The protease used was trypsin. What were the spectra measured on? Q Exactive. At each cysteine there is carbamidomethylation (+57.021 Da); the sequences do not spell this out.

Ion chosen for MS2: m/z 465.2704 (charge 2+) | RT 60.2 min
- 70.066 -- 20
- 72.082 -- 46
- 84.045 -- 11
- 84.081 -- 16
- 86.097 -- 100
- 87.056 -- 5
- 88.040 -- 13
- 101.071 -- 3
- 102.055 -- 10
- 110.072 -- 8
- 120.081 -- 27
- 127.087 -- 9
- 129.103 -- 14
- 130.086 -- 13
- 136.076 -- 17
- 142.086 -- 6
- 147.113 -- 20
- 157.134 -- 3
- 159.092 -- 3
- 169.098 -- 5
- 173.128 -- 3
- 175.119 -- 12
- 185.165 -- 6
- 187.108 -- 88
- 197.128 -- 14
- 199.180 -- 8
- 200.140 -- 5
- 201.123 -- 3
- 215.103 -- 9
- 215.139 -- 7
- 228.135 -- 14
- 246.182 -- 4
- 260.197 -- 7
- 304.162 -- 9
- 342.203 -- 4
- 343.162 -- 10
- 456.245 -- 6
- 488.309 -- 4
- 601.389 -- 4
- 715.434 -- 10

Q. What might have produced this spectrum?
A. VDNLVELK, confident, 99%

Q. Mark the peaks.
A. 72.082 immonium V; 84.045 immonium E-H2O; 84.081 immonium K-NH3; 86.097 immonium L/I; 87.056 immonium N; 88.040 immonium D; 102.055 immonium E; 129.103 y1-H2O; 130.086 y1-NH3; 147.113 y1; 187.108 a2; 200.140 internal-NL-CO; 215.103 b2; 228.135 internal-NL; 260.197 y2; 342.203 internal-LVE; 343.162 internal-DNL; 456.245 internal-NLVE; 488.309 y4; 601.389 y5; 715.434 y6

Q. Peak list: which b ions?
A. b2.

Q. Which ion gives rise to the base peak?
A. The ion at m/z 86.097 is immonium L/I, corresponding to the immonium ion of leucine or isoleucine.

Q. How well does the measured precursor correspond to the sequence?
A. Referenced to the computed m/z of 465.2687, the error is +3.5 ppm.